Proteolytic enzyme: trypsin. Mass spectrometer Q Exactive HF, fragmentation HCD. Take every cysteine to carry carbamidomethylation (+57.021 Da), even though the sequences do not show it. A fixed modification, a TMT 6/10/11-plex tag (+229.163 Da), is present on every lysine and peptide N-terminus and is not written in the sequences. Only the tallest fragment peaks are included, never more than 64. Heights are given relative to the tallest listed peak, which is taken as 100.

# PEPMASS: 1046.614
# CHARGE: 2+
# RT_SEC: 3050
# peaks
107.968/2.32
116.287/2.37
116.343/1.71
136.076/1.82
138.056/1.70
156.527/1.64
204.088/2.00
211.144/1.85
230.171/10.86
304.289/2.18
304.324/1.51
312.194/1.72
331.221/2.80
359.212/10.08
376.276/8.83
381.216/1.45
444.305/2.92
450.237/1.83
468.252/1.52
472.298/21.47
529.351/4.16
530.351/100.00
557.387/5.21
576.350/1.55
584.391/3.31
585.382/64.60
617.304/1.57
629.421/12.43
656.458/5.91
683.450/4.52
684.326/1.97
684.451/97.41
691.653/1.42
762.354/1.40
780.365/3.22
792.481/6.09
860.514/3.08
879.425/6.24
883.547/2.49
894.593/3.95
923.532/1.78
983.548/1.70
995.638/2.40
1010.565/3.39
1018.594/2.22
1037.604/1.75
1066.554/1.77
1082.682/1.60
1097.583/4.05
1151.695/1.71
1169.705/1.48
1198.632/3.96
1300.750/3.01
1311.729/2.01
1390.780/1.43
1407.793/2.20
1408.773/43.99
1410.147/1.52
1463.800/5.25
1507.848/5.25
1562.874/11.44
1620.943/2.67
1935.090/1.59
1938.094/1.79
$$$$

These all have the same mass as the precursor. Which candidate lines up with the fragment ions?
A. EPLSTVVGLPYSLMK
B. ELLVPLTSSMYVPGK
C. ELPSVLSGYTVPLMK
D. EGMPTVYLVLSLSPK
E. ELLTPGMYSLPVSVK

Answer: B

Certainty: confident
Annotated peaks: 530.351 y_3, 684.451 b_4, 585.382 b_3, 1408.773 y_11, 472.298 b_2, 629.421 y_4, 1562.874 b_12, 230.171 tag ion, 359.212 b_1, 376.276 y_1, 792.481 y_5, 656.458 a_4, 1507.848 y_12, 1463.800 b_11, 557.387 a_3, 1097.583 y_8, 1198.632 y_9, 894.593 b_6, 1010.565 y_7, 1300.750 b_10, 444.305 a_2, 331.221 a_1, 1620.943 y_13, 995.638 b_7, 1311.729 y_10, 211.144 int(PL), 136.076 Y immonium, 923.532 y_6, 1037.604 precursor-H2O^2, 312.194 int(PLT), 1151.695 b_9-H2O, 1082.682 b_8, 1169.705 b_9, 1390.780 y_11-H2O